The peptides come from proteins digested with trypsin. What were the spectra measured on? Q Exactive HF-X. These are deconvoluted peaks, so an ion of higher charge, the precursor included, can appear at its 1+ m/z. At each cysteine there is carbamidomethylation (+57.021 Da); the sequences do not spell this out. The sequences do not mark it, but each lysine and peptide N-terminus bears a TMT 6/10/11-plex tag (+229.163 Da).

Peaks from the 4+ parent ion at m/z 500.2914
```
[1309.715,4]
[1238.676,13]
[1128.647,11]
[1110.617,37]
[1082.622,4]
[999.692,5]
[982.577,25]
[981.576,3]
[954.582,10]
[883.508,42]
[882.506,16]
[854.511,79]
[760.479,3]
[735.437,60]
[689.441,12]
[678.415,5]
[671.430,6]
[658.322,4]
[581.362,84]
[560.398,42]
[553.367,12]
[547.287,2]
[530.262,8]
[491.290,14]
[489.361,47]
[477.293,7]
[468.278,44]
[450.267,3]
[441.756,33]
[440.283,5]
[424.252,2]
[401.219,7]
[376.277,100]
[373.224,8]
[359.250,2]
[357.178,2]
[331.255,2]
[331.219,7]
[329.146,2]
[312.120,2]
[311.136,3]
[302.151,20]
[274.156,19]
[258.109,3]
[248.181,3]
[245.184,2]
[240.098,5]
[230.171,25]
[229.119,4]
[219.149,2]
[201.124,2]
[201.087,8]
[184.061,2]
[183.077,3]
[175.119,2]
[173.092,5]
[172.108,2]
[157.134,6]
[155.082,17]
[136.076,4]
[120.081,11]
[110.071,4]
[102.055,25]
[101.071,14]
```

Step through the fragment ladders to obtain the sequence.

The precursor sits at m/z 500.2914 with charge 4+, so the neutral mass is 1997.136 Da.

y ions in order from the C-terminus, measured from water plus a proton (19.018):
y1 376.277: +357.259 = K(+229.16)
y2 489.361: +113.084 = L/I
y3 560.398: +71.037 = A
y4 689.441: +129.043 = E
y5 760.479: +71.038 = A
The whole peptide (MH+) lies 1237.66 above the last y ion, matching an unread stretch

The b-ion series, read from the N-terminus, with a start of 1.007 (one proton):
b1 331.219: +330.212 = T with the terminal +229.16
b2 468.278: +137.059 = H
b3 581.362: +113.084 = L/I
b4 678.415: +97.053 = P
b5 735.437: +57.022 = G
b6 882.506: +147.069 = F
b7 981.576: +99.070 = V
b8 1110.617: +129.041 = E
b9 1238.676: +128.059 = Q
b10 1309.715: +71.039 = A

Answer: the peptide is THLPGFVEQAEALK, with calculated mass 1997.135 Da. These steps cannot tell L from I.

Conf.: 0.99
Peak assignments:
376.277: y1
581.362: b3
854.511: a6
735.437: b5
489.361: y2
468.278: b2
560.398: y3
1110.617: b8
441.756: b6²⁺
230.171: whole tag
102.055: imm. E
302.151: internal PGF
155.082: internal PG
882.506: b6
491.290: b7²⁺
101.071: imm. Q
1238.676: b9
553.367: a3
689.441: y4
120.081: imm. F
201.087: internal AE
530.262: internal PGFVE
331.219: b1
401.219: internal PGFV
671.430: y4-H2O
240.098: internal EQ-H2O
173.092: internal AE-CO
440.283: a2
678.415: b4
110.071: imm. H
1082.622: a8
229.119: internal VE
658.322: internal PGFVEQ
1309.715: b10
760.479: y5
258.109: internal EQ
450.267: b2-H2O
183.077: internal AE-H2O
311.136: internal EQA-H2O
981.576: b7
245.184: y2²⁺
201.124: internal VE-CO
357.178: internal VEQ
329.146: internal EQA
359.250: y1-NH3